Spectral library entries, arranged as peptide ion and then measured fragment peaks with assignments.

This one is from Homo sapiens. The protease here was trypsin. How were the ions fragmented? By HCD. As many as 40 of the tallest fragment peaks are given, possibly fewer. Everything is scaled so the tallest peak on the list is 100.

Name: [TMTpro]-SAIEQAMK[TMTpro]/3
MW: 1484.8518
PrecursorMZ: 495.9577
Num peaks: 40
110.071 93
136.076 11
139.050 11
173.071 18
175.090 9
175.119 20
183.149 30
200.139 14
211.144 16
227.749 28
230.173 10
240.097 14
256.644 10
303.171 10
305.216 36 whole tag
323.228 32
326.170 67
353.208 12
388.288 10
392.246 15 b1+
401.214 20
406.159 10
439.441 9
440.284 16
451.320 80 y1+
463.283 79 b2+
465.247 38
468.280 47
552.278 22
564.404 12
569.307 11
576.368 68 b3+
582.361 34 y2+
621.296 17
638.326 19
648.310 12
653.396 20 y3+
666.319 100
694.371 17
705.407 37 b4+
Probability: 99%

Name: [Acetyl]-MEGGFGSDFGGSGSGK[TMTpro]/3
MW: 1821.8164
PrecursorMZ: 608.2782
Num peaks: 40
117.066 11 internal GS-CO
120.081 100 imm F
136.075 29
145.060 19 internal GS
146.063 40 a1+
169.060 15 internal EG-H2O
174.058 38 b1+
177.102 13 internal GF-CO
184.071 7
187.071 9 internal EG
198.087 10
205.097 13 internal GF
230.171 9
235.107 9
242.077 10 internal GSD-H2O
244.093 13 internal EGG
260.088 7 internal GSD
262.118 7 internal GGF
303.100 17 b2+
305.215 9 whole tag
317.696 7 y4-H2O++
345.155 11
360.122 26 b3+
407.155 8 internal FGSD
417.143 15 b4+
418.300 9
451.321 35 y1+
508.342 62 y2+
519.347 9
580.364 11
595.373 24 y3+
652.394 28 y4+
739.427 10 y5+
747.458 13
796.449 10 y6+
835.456 9 y7-H2O+
853.468 16 y7+
861.501 7
862.503 8
933.541 7
Probability: 99%

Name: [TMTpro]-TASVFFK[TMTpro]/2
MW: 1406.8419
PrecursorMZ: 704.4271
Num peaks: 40
110.071 88
120.081 47 imm F
136.075 21
175.118 20
230.171 80
232.178 19
233.181 27
305.215 100 whole tag
388.288 33
390.304 28
406.263 52 b1+
418.299 84
419.258 16
420.242 28
451.320 89 y1+
477.299 32 b2+
489.336 43
564.331 86 b3+
598.387 62 y2+
605.358 15
618.378 47
633.351 83
635.405 28 a4+
645.390 27 b4-H2O+
663.399 79 b4+
676.391 19
687.399 78
693.430 15
745.456 73 y3+
782.472 16 a5+
810.468 67 b5+
844.528 15 y4+
931.555 22 y5+
957.536 28 b6+
1002.592 19 y6+
1246.712 37
1247.713 44
1250.721 51
1251.723 56
1252.728 67
Probability: 99%

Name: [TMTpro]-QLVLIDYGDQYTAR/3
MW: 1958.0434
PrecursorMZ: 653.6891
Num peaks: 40
110.071 8
120.081 10
136.075 54 imm Y
158.092 4 y1-NH3+
175.119 21 y1+
199.180 10 internal LI-CO
227.175 4 internal LI
229.117 4 internal ID
246.156 7 y2+
251.102 12
301.114 4 internal GDQ
305.215 6 whole tag
323.217 6
336.118 4 internal DYG
342.202 5 internal LID
347.203 8 y3+
405.280 5 a1+
433.274 65 b1+
451.321 8
510.267 10 y4+
518.363 10 a2+
532.342 4
546.358 100 b2+
617.432 12 a3+
621.295 7 y5-NH3+
638.323 34 y5+
645.426 96 b3+
753.349 10 y6+
758.509 44 b4+
810.371 37 y7+
973.434 28 y8+
974.436 29 y8+ 13C
986.620 7 b6+
987.624 8 b6+ 13C
1088.461 29 y9+
1089.463 33 y9+ 13C
1201.544 8 y10+
1202.546 13
1314.628 4 y11+
1315.631 7
Probability: 99%